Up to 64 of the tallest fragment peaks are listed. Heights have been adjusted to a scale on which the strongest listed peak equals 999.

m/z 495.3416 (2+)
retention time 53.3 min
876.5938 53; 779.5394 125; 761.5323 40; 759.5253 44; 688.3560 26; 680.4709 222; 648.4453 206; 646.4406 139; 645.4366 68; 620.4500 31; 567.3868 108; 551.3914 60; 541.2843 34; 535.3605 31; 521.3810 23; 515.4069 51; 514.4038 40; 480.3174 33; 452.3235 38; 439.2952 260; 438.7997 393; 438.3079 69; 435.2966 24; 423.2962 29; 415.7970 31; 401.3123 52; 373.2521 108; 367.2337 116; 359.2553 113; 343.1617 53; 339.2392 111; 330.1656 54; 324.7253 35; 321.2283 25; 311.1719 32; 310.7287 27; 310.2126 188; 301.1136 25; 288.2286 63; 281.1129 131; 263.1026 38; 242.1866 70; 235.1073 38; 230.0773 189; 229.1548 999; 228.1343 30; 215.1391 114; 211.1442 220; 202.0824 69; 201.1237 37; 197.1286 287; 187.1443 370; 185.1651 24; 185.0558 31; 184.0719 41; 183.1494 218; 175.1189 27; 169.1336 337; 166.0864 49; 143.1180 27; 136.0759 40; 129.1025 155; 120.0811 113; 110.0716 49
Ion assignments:
- 229.15: y2
- 439.30: y4
- 567.39: y5
- 680.47: y6
- 779.54: y7
- 876.59: y8
- 438.80: y8++
- 211.14: b2
- 310.21: b3
- 423.30: b4
- 551.39: b5
- 648.45: b6
- 324.73: b6++
- 761.53: b7
- 183.15: a2
- 620.45: a6
- 169.13: internal PV-CO
- 197.13: internal PV
- 242.19: internal IK
- 339.24: internal IKP
- 438.31: internal PVIK
- 452.32: internal IKPL
- 535.36: internal PVIKP
Peptide candidates:
- LPVIKPLPL, 99%
Chemical formula: C50H88N10O10; Calculated mass: 988.6685 Da; Matched intensity: 60%; Protein: C-1-tetrahydrofolate synthase, mitochondrial (MIS1, P09440); Taxon: Saccharomyces cerevisiae; Precursor neutral mass: 988.669 Da

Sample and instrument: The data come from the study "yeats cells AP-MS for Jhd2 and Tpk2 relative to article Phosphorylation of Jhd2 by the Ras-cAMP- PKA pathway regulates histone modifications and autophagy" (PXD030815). The analysed material came from Saccharomyces cerevisiae. Sample conditions: material: affinity-purified protein complexes from cell lysate; medium: YPD rich medium; time: grown to OD600 1.0; extract: anti-FLAG or IgG bead affinity purification, on-bead trypsin digest. The proteins underwent trypsin digestion. MS/MS on Q Exactive HF, fragmentation by HCD.